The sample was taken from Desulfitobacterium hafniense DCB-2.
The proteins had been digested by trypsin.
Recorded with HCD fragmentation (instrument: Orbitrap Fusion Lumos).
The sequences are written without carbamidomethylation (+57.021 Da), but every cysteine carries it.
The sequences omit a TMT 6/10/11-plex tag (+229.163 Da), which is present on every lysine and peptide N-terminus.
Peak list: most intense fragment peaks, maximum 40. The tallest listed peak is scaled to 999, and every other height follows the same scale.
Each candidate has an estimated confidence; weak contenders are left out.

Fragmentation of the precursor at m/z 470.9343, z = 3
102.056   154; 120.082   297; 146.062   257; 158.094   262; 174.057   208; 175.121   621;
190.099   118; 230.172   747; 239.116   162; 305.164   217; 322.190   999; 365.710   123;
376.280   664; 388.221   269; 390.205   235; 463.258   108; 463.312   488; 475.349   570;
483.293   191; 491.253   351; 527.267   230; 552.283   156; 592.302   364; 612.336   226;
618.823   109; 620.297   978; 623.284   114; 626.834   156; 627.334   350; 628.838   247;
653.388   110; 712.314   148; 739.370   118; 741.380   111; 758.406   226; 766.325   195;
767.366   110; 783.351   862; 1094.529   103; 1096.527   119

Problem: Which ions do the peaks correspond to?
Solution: [(376.280, "y1"), (463.312, "y2"), (653.388, "y3"), (758.406, "b4"), (483.293, "b2-NH3"), (612.336, "b3-NH3"), (741.380, "b4-NH3"), (102.056, "Imm-E"), (230.172, "cleaved tag")]

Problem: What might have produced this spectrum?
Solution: NREEW(+3.99)SK (confidence 0.90)

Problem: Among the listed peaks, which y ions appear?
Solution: y1, y2 and y3.